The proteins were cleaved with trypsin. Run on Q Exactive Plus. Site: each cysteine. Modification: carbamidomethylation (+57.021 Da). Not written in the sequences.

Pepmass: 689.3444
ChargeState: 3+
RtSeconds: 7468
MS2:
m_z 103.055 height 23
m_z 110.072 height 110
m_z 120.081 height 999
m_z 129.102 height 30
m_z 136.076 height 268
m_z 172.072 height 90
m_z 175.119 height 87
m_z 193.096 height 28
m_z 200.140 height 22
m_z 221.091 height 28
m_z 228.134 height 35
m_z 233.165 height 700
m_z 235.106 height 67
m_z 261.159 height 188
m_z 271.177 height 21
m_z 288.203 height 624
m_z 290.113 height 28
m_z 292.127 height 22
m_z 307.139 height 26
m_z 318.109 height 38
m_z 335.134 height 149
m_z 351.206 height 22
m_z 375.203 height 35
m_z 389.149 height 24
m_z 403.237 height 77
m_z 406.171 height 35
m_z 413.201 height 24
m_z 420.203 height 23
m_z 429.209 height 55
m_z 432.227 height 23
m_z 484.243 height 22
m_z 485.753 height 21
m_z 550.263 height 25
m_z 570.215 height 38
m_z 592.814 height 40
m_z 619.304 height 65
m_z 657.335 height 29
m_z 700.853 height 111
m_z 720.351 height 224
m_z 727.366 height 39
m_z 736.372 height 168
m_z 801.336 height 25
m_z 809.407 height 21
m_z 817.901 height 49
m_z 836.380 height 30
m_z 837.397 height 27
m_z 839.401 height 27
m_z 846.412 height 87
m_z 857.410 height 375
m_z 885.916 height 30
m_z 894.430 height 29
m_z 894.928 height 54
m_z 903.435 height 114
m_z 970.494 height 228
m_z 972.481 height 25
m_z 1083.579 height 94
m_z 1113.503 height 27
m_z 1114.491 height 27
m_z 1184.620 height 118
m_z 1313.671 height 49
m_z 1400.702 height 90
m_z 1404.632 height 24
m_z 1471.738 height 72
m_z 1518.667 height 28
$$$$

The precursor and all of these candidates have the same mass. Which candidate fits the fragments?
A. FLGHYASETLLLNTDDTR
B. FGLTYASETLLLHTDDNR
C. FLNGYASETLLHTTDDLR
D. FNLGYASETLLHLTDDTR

The peptide is FLNGYASETLLHTTDDLR (C). For the b and y ions, the match counts are 3 for A, 1 for B, 23 for C and 19 for D.

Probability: 99%
Annotation:
imm. H: 110.072
imm. F: 120.081
imm. Y: 136.076
int. NG: 172.072
y1: 175.119
int. GY-CO: 193.096
int. LN-CO: 200.140
int. GY: 221.091
int. LN: 228.134
a2: 233.165
int. YA: 235.106
b2: 261.159
y2-NH3: 271.177
y2: 288.203
int. GYA: 292.127
int. NGY: 335.134
b3: 375.203
int. NGYA: 406.171
y7-H2O^2+: 420.203
y7^2+: 429.209
b4: 432.227
y8^2+: 485.753
y10^2+: 592.814
y5: 619.304
y11^2+: 657.335
y12^2+: 700.853
y6: 720.351
y13-H2O^2+: 727.366
y13^2+: 736.372
y14^2+: 817.901
y7-H2O: 839.401
y15^2+: 846.412
y7: 857.410
y16-H2O^2+: 894.430
y16-NH3^2+: 894.928
y16^2+: 903.435
y8: 970.494
y9: 1083.579
y10: 1184.620
y11: 1313.671
y12: 1400.702
y13: 1471.738